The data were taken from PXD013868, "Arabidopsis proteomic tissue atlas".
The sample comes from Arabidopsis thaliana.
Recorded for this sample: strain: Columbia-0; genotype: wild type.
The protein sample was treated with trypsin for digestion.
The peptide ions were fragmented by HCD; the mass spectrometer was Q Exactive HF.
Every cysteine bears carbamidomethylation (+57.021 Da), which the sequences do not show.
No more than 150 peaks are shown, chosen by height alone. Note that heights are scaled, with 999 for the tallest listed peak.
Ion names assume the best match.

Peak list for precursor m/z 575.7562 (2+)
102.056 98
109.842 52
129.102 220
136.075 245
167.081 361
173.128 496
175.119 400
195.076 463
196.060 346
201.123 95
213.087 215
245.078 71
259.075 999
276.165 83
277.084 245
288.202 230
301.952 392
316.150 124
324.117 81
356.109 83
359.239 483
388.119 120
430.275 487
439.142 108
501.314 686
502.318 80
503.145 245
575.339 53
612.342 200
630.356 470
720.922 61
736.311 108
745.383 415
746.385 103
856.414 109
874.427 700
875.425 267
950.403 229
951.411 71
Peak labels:
a1+: 102.056
y1+: 175.119
b2-CH4SO+: 213.087
internal ED: 245.078
b2-H2O+: 259.075
b2+: 277.084
y2+: 288.202
y3+: 359.239
b3-H2O+: 388.119
y4+: 430.275
y5+: 501.314
y5+ isotope: 502.318
b4-H2O+: 503.145
y6-H2O+: 612.342
y6+: 630.356
y7+: 745.383
y7+ isotope: 746.385
y8-H2O+: 856.414
y8+: 874.427
y8+ isotope: 875.425
Sequences that fit:
  EM[+15.9949]EDEAAALR, secure
Elemental formula: C45H75N13O20S
Share of listed intensity explained: 64%
Bonds covered: 8 of 9
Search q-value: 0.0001
Neutral mass: 1149.498 Da
Order taken from the database: E1-M2